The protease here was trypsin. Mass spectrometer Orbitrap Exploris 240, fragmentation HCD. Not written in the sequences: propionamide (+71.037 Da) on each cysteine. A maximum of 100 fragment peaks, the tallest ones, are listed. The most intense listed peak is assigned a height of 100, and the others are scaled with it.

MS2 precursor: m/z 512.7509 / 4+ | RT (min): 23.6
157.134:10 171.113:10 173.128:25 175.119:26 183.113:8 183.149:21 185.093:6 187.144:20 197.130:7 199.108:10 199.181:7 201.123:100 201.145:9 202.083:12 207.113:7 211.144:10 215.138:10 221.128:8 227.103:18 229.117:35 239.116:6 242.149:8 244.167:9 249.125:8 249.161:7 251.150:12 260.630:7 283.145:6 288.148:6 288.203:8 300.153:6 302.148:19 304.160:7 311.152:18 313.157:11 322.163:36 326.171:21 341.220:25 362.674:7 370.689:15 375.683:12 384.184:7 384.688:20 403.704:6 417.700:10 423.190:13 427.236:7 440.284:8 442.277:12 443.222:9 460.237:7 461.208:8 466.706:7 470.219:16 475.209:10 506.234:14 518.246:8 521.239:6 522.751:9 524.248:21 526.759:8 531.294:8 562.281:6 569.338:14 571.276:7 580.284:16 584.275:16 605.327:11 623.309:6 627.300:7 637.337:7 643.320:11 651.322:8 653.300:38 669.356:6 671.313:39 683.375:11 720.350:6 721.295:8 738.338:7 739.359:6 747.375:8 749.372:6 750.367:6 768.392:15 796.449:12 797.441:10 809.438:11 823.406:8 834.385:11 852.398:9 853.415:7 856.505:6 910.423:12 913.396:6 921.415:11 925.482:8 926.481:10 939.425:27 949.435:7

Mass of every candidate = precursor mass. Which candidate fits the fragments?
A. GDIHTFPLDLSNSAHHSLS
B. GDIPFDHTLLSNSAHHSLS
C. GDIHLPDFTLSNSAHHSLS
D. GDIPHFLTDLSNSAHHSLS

Selected: A, GDIHTFPLDLSNSAHHSLS.

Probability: 99%
Peak annotations:
201.123 y2-H2O
326.171 int PLD
375.683 b7-H2O++
384.688 b7++
417.700 y8-H2O++
423.190 b4
443.222 y4
461.208 y9-H2O++
470.219 y9++
506.234 b5-H2O
518.246 y10-NH3++
524.248 b5
526.759 y10++
562.281 y5-H2O
580.284 y5
584.275 y11++
643.320 a6
651.322 y6
653.300 b6-H2O
671.313 b6
720.350 y7-H2O
750.367 b7-H2O
834.385 y8-H2O
852.398 y8
921.415 y9-H2O
939.425 y9